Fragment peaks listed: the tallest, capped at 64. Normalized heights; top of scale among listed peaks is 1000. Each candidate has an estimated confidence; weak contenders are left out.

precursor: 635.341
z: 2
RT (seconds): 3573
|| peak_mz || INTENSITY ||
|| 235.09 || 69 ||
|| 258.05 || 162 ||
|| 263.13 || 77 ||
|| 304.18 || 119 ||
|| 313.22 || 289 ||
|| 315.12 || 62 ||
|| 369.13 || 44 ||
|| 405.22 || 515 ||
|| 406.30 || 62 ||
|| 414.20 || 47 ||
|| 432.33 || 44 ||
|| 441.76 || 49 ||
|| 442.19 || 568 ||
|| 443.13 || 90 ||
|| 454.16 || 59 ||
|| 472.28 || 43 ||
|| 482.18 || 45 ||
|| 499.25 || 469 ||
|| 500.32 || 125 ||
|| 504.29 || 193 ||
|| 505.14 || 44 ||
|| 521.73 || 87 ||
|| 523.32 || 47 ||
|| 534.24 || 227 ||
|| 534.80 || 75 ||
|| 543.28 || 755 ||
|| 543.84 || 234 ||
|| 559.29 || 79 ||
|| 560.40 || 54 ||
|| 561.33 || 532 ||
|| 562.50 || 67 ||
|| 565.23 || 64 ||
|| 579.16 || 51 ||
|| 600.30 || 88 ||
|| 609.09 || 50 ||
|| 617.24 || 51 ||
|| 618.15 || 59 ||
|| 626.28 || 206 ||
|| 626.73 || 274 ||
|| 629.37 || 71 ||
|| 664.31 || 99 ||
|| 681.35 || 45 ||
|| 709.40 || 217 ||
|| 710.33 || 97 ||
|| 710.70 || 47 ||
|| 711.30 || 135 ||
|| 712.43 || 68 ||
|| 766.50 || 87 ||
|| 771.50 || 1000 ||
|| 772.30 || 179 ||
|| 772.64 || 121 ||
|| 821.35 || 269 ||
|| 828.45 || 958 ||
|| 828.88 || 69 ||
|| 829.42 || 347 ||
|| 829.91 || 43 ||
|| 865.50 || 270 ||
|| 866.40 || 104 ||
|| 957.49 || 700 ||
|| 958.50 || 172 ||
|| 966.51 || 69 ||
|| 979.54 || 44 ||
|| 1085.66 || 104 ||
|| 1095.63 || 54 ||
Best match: ALQEGPLGVTER (0.99)
PTMs: none
Matched intensity: 72%
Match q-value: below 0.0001
Identified fragments: 304.18 [y2] | 405.22 [y3] | 504.29 [y4] | 561.33 [y5] | 771.50 [y7] | 828.45 [y8] | 957.49 [y9] | 1085.66 [y10] | 600.30 [y11^2] | 313.22 [b3] | 442.19 [b4] | 499.25 [b5] | 709.40 [b7] | 766.50 [b8] | 865.50 [b9] | 966.51 [b10] | 1095.63 [b11] | 534.24 [y10-H2O^2] | 482.18 [b5-NH3] | 414.20 [a4] | 543.28 [y10^2 or y5-H2O] | 626.28 [prec-H2O^2] | 406.30 [y3 M+1] | 443.13 [b4 M+1] | 500.32 [b5 M+1] | 505.14 [y4 M+1] | 562.50 [y5 M+1] | 710.33 [b7 M+1] | 866.40 [b9 M+1] | 958.50 [y9 M+1]

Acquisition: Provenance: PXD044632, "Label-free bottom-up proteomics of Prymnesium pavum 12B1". Taxonomy: Prymnesium parvum. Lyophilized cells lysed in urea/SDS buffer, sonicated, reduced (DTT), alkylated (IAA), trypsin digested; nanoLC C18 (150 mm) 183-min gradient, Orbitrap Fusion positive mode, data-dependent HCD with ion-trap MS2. The sample: strain: 12B1; material: lyophilized cell pellet; extract: tryptic peptides (urea/SDS lysate). Protease used: trypsin. Fragmentation: CID; instrument: Orbitrap Fusion. MS2 resolution: low (0.5 m/z tolerance).